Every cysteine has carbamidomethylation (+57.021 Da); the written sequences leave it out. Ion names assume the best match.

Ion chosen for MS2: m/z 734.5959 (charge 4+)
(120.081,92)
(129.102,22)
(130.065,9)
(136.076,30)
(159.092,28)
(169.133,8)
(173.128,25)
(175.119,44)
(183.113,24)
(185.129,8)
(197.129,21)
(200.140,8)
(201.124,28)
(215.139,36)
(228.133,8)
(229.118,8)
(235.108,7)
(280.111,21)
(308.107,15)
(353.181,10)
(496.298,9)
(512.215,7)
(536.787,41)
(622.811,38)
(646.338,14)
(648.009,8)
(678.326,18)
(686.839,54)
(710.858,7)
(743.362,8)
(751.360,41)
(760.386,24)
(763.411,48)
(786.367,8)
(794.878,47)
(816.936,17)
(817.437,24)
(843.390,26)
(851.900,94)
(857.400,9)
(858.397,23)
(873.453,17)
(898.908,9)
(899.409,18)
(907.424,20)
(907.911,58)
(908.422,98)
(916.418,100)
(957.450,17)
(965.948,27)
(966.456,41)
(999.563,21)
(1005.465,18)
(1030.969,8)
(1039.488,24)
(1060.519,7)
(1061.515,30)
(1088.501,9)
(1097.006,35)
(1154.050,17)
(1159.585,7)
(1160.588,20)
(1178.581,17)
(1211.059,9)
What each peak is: y(1)+ (175.119), y(4)+ (496.298), y(8)++ (536.787), y(10)++ (622.811), y(11)++ (686.839), y(12)++ (751.360), y(13)++ (794.878), y(14)++ (851.900), y(15)++ (916.418), y(16)++ (965.948), y(17)++ (1039.488), y(18)++ (1097.006), b(2)+ (201.124), b(6)+ (743.362), b(7)+ (858.397), b(8)+ (1005.465), y(11)-NH3++ (678.326), y(13)-NH3++ (786.367), y(14)-NH3++ (843.390), y(15)-H2O++ (907.424), y(15)-NH3++ (907.911), y(16)-NH3++ (957.450), y(17)-NH3++ (1030.969), y(18)-NH3++ (1088.501), b(2)-H2O+ (183.113), a(2)+ (173.128), LA internal (185.129), NL-CO internal (200.140), NL internal (228.133), LD internal (229.118), Imm-F (120.081), Imm-Y (136.076), Imm-W (159.092), y(16)++ 13C (966.456)
Putative peptide: VTEWNLDFVENSEQGDRYQELAHR (0.99)
Mods: none
Monoisotopic mass: 2934.3533 Da
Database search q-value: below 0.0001

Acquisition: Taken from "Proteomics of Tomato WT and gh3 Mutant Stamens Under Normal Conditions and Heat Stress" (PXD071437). Biological source: Solanum lycopersicum. Recorded for this sample: strain: Micro-Tom; material: stamens from 10 mm floral buds. Proteolytic enzyme: trypsin. The mass spectrometer used for acquisition was Q Exactive.